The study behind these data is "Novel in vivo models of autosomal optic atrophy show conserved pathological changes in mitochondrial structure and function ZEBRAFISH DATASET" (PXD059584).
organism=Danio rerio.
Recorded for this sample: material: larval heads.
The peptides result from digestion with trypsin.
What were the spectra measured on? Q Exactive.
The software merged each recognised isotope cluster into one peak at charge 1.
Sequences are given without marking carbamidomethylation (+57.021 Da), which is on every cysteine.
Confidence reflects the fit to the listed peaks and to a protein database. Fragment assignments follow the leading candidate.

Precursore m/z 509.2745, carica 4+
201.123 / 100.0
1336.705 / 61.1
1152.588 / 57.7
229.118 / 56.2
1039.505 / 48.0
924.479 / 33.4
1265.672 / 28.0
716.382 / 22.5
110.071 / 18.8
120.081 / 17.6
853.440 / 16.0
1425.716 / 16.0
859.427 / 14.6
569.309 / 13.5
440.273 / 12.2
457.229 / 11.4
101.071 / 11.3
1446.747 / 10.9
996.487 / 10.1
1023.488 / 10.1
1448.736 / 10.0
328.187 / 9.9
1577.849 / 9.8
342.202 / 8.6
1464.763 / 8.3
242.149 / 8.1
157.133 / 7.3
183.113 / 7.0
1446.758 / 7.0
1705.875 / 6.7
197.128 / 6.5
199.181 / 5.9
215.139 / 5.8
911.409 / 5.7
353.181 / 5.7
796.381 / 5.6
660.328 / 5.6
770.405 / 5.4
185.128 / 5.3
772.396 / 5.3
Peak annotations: immonium Q (101.071); immonium H (110.071); immonium F (120.081); AL-CO internal (157.133); AL internal (185.128); a2+ (201.123); b2+ (229.118); LQ internal (242.149); b3+ (328.187); LVE internal (342.202); y3+ (440.273); b4+ (457.229); y4+ (569.309); y5+ (716.382); y6+ (853.440); y7+ (924.479); y8+ (1039.505); y9+ (1152.588); y10+ (1265.672); y11+ (1336.705); y12-H2O+ (1446.758); b13-NH3+ (1448.736); y12+ (1464.763); y13+ (1577.849)
ID: DLVELQALIDAHFEHRK (confident, 99%)
Modified residues: none; Elemental formula: C91H144N26O27; Calculated monoisotopic mass: 2033.0694 Da; Error: -0.3 ppm; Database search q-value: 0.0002; Source protein: Troponin T type 3b (Skeletal, fast) isoform X2 (tnnt3b, A0AB32TXX1); Protein positions: 111-127; Organism: Danio rerio; Observed mass: 2033.069 Da; Order not fixed by the main ion series: D1-L2, H15-K17